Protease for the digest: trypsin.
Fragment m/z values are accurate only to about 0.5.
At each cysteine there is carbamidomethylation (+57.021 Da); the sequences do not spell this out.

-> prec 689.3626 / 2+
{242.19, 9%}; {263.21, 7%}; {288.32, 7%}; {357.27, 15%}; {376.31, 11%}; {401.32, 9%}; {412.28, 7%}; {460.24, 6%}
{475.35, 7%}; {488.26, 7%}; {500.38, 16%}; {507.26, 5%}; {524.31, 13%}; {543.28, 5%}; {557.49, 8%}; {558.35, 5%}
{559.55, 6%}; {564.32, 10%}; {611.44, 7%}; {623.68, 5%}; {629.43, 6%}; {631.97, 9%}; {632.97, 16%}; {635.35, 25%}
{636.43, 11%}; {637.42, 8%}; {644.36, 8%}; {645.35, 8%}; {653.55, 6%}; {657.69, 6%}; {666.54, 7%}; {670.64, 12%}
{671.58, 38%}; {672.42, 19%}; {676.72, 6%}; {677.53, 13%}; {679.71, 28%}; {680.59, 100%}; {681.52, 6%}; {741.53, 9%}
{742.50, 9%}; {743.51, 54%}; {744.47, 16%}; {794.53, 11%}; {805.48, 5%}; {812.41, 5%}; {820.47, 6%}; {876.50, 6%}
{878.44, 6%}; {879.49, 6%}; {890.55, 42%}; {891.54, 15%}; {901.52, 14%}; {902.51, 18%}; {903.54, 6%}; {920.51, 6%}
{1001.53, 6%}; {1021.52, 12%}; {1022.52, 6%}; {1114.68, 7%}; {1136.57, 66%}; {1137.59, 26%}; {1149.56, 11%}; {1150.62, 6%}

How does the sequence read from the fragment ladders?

The uncharged mass of the precursor at m/z 689.3626 (2+) is 1376.711 Da.

y series, C-terminal residue first, counted from water plus a proton (19.018):
y2 288.32: +269.30 = a gap, perhaps L/I + R
y3 401.32: +113.00 = L/I
y4 500.38: +99.06 = V
y5 629.43: +129.05 = E
y? 743.51: +114.08 = maybe N, or G + G
y? 890.55: +147.04 = F
y? 1021.52: +130.97 = M
y? 1136.57: +115.05 = D
From the final y ion to the whole peptide (MH+): 241.15 = a gap, perhaps K/Q + L/I

b ladder (N-terminus first), start = proton (1.007):
b2 242.19: +241.18 = a gap, perhaps K/Q + L/I
b3 357.27: +115.08 = D
b4 488.26: +130.99 = M
b5 635.35: +147.09 = F
b? 878.44: +243.09 = a gap, perhaps D + K/Q, or E + N, or G + W, or R + S

Partial sequence: (241.18 Da)DMF(114.08 Da)EVL(269.30 Da). I and L are not distinguished.

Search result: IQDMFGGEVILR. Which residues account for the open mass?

IQ accounts for the 241.18 gap (calc. 241.143).
GG accounts for the 114.08 gap (calc. 114.043).
LR accounts for the 269.30 gap (calc. 269.185).
The peptide's calculated mass is 1376.712 Da.

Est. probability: 99%
Ions assigned:
precursor-18^2+: 680.59
y10: 1136.57
y7: 743.51
y8: 890.55
y10 13C: 1137.59
b5: 635.35
y4: 500.38
y11^2+: 632.97
y7 13C: 744.47
b3: 357.27
y8 13C: 891.54
y9: 1021.52
b5 13C: 636.43
b2: 242.19
y3: 401.32
y2: 288.32
b4: 488.26
y5-18: 611.44
a4: 460.24
b8: 878.44
y9 13C: 1022.52
y5: 629.43